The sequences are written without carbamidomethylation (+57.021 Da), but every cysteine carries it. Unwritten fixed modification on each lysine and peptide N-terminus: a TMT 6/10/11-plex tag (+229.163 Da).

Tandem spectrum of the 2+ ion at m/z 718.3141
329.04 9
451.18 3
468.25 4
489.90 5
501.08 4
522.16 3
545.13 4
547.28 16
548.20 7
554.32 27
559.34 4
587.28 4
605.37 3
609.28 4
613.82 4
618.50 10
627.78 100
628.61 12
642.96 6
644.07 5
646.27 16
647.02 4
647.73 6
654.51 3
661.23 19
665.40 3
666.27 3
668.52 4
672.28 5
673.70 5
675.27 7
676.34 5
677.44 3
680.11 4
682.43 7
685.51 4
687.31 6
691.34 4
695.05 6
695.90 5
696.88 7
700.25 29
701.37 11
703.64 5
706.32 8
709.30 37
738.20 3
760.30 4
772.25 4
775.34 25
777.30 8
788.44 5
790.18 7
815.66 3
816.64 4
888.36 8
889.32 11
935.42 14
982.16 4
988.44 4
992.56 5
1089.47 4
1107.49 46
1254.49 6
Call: TSEVECGDFY
Match probability: 99%
Mods: only the fixed ones
Elemental formula: C59[13C]4H91N12[15N]O23S
Calculated monoisotopic mass: 1434.6176 Da
Share of listed intensity explained: 38%
Backbone bonds with an ion: 7 of 9
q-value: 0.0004
From protein: medium-chain acyl-CoA ligase (Acsm1, A0A0G2K125)
Organism: Rattus norvegicus
Peptide ends: one end was not made by the enzyme
Residues whose order the peaks leave open: T1-E3
Annotation: y2 (329.04); b3 (547.28); b3 isotope (548.20); a4 (618.50); b4 (646.27); y5 (661.23); precursor-H2O++ (709.30); y6-H2O (772.25); b5 (775.34); y6 (790.18); y7 (889.32); b6 (935.42); b7 (992.56); b8-H2O (1089.47); b8 (1107.49); b9 (1254.49)

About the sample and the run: Organism: Rattus norvegicus. Sample conditions: strain: Han Wistar (RjHan:WI); time: 12 weeks on diet; diet: CDAA and CSAA animals mixed in one TMT plex. The digest was prepared with trypsin. Fragment spectra were generated by CID and measured on Orbitrap Fusion Lumos. Low-resolution MS/MS; allow 0.5 m/z on fragment masses.